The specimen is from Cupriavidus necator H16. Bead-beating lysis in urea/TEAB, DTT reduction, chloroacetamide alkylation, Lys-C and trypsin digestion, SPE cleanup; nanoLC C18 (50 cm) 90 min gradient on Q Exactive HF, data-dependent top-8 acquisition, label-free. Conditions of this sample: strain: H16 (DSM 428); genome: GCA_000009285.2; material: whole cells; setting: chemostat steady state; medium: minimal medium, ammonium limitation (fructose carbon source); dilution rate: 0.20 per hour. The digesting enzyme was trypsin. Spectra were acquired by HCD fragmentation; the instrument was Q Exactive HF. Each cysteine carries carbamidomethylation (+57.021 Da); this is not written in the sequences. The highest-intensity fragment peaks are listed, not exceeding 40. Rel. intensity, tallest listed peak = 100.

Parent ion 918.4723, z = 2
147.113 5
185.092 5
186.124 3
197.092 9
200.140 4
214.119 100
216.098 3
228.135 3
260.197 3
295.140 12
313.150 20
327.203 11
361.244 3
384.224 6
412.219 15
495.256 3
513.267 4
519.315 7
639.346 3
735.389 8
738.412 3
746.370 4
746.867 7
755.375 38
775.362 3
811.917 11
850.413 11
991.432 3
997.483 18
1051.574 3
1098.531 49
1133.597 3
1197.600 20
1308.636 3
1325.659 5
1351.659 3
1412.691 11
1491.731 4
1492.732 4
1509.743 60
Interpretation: VNIPSQVTFDTDSATIK (high)
Mods: none | Formula: C80H130N20O29 | Calculated mass: 1834.9313 Da | Precursor mass error: -0.7 ppm | Matched intensity: 95% | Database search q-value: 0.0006 | Protein match: OmpA family protein (H16_A2944, Q0K7K1) | Location: 99-115 | Species: Cupriavidus necator | Observed mass: 1834.930 Da | Residues the ladder does not order: V1-N2, T11-D12, S13-A14
Interpreted peaks: {"y1": 147.113, "PS internal": 185.092, "a2": 186.124, "b2-NH3": 197.092, "NI-CO internal": 200.140, "b2": 214.119, "SQ internal": 216.098, "NI internal": 228.135, "y2": 260.197, "PSQ-H2O internal": 295.140, "PSQ internal": 313.150, "b3": 327.203, "y3": 361.244, "NIPS internal": 412.219, "PSQVT internal": 513.267, "y5": 519.315, "b6": 639.346, "y7": 735.389, "b7": 738.412, "y14-H2O^2": 746.370, "y14-NH3^2": 746.867, "y14^2": 755.375, "y15^2": 811.917, "y8": 850.413, "y9": 997.483, "y10": 1098.531, "y11": 1197.600, "y12-NH3": 1308.636, "y12": 1325.659, "y13": 1412.691, "y14-H2O": 1491.731, "y14-H2O iso1": 1492.732, "y14": 1509.743}